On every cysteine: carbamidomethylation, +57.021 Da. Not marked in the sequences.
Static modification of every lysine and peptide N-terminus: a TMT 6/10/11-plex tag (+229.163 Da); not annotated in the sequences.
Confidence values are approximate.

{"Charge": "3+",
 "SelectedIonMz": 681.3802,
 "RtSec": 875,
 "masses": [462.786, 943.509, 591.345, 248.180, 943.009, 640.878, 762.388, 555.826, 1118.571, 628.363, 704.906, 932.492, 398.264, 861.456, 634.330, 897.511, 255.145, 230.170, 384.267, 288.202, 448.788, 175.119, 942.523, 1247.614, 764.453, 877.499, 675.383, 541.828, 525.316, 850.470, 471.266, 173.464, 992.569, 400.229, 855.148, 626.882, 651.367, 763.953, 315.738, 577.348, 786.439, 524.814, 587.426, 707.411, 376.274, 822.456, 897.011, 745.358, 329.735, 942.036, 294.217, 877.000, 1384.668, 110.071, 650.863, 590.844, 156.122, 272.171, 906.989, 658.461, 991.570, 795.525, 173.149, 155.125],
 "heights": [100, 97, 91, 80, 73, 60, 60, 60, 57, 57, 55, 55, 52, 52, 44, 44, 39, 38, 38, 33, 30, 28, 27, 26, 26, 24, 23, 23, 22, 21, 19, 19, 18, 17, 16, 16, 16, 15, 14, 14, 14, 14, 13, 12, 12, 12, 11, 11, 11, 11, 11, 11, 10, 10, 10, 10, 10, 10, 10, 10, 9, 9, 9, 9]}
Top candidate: KAHEWAVQYAGAPR
Match confidence: firm
PTMs: only the fixed ones
Molecular formula: C88[13C]8H146N24[15N]2O23
Theoretical neutral mass: 2041.1263 Da
Cleavages seen: 13 of 13
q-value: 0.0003
From protein: Ubiquitin-conjugating enzyme E2 2 (CTHT_0068810, G0SH59)
Position in protein: 143-156
Taxon: Chaetomium thermophilum
Observed mass: 2041.119 Da
Marked peaks:
  175.119 y1
  272.171 y2
  400.229 y4
  471.266 y5
  634.330 y6
  762.388 y7
  861.456 y8
  932.492 y9
  1118.571 y10
  1247.614 y11
  1384.668 y12
  587.426 b1
  294.217 b1^2
  658.461 b2
  329.735 b2^2
  795.525 b3
  398.264 b3^2
  462.786 b4^2
  555.826 b5^2
  591.345 b6^2
  640.878 b7^2
  704.906 b8^2
  786.439 b9^2
  850.470 b11^2
  255.145 y2-NH3
  745.358 y7-NH3
  675.383 precursor-H2O^3
  110.071 Imm-H
  230.170 tag ion

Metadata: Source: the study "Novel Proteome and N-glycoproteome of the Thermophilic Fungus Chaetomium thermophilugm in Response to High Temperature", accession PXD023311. The sample under study is from Thermochaetoides thermophila. Conditions of this sample: strain: CGMCC 3.17990; material: mycelium; medium: CCM medium; time: 3 days growth; temperature: 30, 50 and 55 °C mixed in one TMT set; fraction: 4. Protein cleavage by trypsin. MS/MS on Q Exactive Plus, fragmentation by HCD.